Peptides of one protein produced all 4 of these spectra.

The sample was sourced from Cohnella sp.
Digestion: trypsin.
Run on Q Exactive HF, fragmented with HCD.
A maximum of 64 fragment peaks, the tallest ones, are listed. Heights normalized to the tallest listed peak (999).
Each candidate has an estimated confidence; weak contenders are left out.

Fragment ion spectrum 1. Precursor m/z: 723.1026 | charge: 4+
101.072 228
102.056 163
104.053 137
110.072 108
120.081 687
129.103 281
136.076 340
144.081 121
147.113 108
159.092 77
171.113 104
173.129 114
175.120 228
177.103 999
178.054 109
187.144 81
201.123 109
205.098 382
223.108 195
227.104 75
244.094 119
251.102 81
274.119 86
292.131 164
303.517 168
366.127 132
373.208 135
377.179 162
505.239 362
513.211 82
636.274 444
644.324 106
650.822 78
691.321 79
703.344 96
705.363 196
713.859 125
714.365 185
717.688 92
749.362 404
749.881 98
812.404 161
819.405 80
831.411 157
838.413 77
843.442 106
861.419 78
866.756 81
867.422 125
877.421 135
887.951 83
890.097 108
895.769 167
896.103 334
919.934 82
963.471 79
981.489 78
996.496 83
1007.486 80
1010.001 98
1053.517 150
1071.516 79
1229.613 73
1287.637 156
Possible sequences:
- GFSYDTIDGKDQFKPEALQLMQSDR (prob. 0.99)
Explained peaks:
- 101.07: Q immonium
- 102.06: E immonium
- 104.05: M immonium
- 120.08: F immonium
- 136.08: Y immonium
- 175.12: y1
- 177.10: a2
- 205.10: b2
- 223.11: SY-CO internal
- 227.10: PE internal
- 244.09: DQ internal
- 251.10: SY internal
- 274.12: b3-H2O
- 292.13: b3
- 377.18: y3
- 505.24: y4
- 636.27: y5
- 644.32: y11++
- 749.36: y6
- 812.40: y21+++
- 838.41: b22+++
- 866.76: y22+++
- 867.42: b23+++
- 877.42: y7
- 895.77: y23+++
- 896.10: y23+++ isotope
- 1053.52: y18++
- 1287.64: y11

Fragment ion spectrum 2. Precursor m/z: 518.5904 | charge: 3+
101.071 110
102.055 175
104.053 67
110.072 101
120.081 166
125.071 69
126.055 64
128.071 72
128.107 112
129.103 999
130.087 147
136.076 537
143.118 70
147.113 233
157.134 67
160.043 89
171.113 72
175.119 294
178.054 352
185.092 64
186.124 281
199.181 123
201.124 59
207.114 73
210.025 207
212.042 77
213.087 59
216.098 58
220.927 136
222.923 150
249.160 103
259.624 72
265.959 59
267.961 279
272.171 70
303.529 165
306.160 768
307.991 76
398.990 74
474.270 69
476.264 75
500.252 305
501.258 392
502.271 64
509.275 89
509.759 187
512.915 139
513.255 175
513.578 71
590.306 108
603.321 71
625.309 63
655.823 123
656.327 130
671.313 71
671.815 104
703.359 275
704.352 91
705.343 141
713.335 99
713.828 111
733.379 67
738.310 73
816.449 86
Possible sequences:
- KDMYEALGKPDMR (prob. 0.99)
Explained peaks:
- 102.06: E immonium
- 104.05: M immonium
- 136.08: Y immonium
- 175.12: y1
- 259.62: y4++
- 306.16: y2
- 500.25: y9-NH3++
- 509.76: b9-H2O++
- 512.92: precursor-NH3+++
- 590.31: y10++
- 655.82: y11++
- 656.33: y11++ isotope
- 703.36: y6
- 713.34: y12++
- 738.31: b6
- 816.45: y7

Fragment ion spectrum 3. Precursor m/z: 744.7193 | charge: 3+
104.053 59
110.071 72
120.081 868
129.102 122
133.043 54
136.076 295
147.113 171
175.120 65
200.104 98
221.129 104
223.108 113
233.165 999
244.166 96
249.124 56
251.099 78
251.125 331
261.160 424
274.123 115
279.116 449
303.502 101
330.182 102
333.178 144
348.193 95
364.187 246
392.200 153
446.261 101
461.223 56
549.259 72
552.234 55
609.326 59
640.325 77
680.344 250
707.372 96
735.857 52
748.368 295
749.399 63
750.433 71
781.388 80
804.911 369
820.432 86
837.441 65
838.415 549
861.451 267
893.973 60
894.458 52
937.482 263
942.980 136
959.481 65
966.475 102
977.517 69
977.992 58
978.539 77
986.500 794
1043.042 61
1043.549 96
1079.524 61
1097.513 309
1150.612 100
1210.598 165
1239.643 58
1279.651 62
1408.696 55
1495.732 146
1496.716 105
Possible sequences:
- FLSYLISEEGQKDLYLGEK (prob. 0.99)
Explained peaks:
- 120.08: F immonium
- 129.10: y1-H2O
- 136.08: Y immonium
- 147.11: y1
- 233.17: a2
- 261.16: b2
- 330.18: b3-H2O
- 333.18: y3
- 348.19: b3
- 364.19: LSY internal
- 446.26: y4
- 609.33: y5
- 640.33: y11++
- 748.37: y13++
- 804.91: y14++
- 837.44: y7
- 861.45: y15++
- 942.98: y16++
- 977.99: y17-NH3++
- 986.50: y17++
- 1043.04: y18++
- 1043.55: y18++ isotope
- 1150.61: y10
- 1279.65: y11
- 1408.70: y12
- 1495.73: y13

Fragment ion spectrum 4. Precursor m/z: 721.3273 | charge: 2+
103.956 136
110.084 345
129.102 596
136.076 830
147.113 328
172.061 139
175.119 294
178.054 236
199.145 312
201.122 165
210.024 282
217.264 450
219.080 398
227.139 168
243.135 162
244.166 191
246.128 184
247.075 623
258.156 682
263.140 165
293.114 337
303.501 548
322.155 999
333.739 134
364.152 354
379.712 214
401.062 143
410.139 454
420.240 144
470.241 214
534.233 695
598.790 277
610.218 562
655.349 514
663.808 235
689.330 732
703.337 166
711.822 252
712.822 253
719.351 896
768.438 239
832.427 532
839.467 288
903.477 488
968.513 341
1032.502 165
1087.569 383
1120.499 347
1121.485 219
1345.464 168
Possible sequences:
- DMYEALGKPDM(ox)R (prob. 0.99)
Explained peaks:
- 136.08: Y immonium
- 175.12: y1
- 219.08: a2
- 247.08: b2
- 258.16: y2-CH4SO
- 293.11: YE internal
- 322.16: y2
- 364.15: YEA internal
- 410.14: b3
- 534.23: y4
- 610.22: b5
- 655.35: y6-CH4SO
- 663.81: y11++
- 689.33: precursor-CH4SO++
- 719.35: y6
- 768.44: y7-CH4SO
- 832.43: y7
- 903.48: y8
- 968.51: y9-CH4SO
- 1120.50: b10

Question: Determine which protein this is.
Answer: Extracellular solute-binding protein (KB449_06045, A0ABT6TDU5, Cohnella hashimotonis).

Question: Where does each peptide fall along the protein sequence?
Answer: KDMYEALGKPDMR (221-233), DMYEALGKPDMR (222-233), FLSYLISEEGQKDLYLGEK (408-426), GFSYDTIDGKDQFKPEALQLMQSDR (427-451).

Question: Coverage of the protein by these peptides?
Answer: Of 578 residues, they cover 57 (10%).